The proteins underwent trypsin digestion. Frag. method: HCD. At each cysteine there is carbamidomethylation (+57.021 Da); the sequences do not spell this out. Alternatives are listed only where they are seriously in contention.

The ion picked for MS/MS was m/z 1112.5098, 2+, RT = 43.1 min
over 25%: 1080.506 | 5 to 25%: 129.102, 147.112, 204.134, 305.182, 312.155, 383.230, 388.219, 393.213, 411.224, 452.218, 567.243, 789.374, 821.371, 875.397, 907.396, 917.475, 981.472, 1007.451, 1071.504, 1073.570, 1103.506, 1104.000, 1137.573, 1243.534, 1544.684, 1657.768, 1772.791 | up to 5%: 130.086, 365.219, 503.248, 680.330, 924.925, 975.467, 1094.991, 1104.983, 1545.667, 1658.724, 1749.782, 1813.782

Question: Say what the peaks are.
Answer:
ion	m/z
y1-H2O	129.102
y1-NH3	130.086
y1	147.112
y2	204.134
y3	305.182
b3	312.155
a4	383.230
y4-CH4SO	388.219
b4-H2O	393.213
b4	411.224
y4	452.218
y5-CH4SO	503.248
y5	567.243
y6	680.330
y14-CH4SO++	789.374
y14++	821.371
y16-CH4SO++	875.397
y16++	907.396
y9-CH4SO	917.475
y9	981.472
y18++	1007.451
y10-CH4SO	1073.570
prec-CH4SO++	1080.506
prec-H2O++	1103.506
prec-NH3++	1104.000
y10	1137.573
b11	1243.534
b14	1544.684
b15	1657.768
y16-CH4SO	1749.782
b16	1772.791
y16	1813.782

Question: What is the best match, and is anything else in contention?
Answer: [-17.0265]-QVTVGDCNTERPGFLDM[+15.9949]TGK
Chance of being right: 0.99